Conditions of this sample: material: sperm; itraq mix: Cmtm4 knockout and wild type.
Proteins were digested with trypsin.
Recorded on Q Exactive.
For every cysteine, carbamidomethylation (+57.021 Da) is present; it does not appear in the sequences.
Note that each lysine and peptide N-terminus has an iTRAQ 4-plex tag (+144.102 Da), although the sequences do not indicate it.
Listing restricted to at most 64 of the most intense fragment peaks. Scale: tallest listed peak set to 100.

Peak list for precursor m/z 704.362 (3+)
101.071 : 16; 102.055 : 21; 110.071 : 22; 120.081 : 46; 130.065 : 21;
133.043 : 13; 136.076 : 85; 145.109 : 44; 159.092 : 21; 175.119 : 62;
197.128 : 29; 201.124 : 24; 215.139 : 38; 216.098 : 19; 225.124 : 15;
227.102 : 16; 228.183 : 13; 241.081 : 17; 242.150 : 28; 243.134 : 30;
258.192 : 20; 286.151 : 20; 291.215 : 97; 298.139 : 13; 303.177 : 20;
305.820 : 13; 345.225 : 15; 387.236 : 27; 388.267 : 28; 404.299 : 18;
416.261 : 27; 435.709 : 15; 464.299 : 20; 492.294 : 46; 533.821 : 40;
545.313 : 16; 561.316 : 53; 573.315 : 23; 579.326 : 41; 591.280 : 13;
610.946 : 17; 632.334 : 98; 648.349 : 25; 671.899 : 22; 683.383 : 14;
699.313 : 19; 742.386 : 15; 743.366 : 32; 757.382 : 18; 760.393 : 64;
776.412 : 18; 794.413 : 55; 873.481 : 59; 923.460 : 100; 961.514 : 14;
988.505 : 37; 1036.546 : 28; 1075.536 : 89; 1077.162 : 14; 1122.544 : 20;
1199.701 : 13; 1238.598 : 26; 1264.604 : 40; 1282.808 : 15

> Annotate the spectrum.
175.12  y1
303.18  y2
416.26  y3
632.33  y5
760.39  y6
873.48  y7
988.51  y8
1075.54  y9
258.19  b1
345.23  b2
492.29  b3
579.33  b4
794.41  b6
923.46  b7
1036.55  b8
1238.60  b10
286.15  y2-NH3
742.39  y6-H2O
743.37  y6-NH3
561.32  b4-H2O
648.35  b5-H2O
776.41  b6-H2O
464.30  a3
201.12  internal-LS
215.14  internal-EL-CO
216.10  internal-SQ
225.12  internal-EL-H2O
242.15  internal-LQ
243.13  internal-EL
101.07  imm. Q
102.06  imm. E
120.08  imm. F
145.11  whole tag

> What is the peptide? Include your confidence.
LSFSSQELSDLQSEIQR, 0.99

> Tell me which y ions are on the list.
y1, y2, y3, y5, y6, y7, y8 and y9.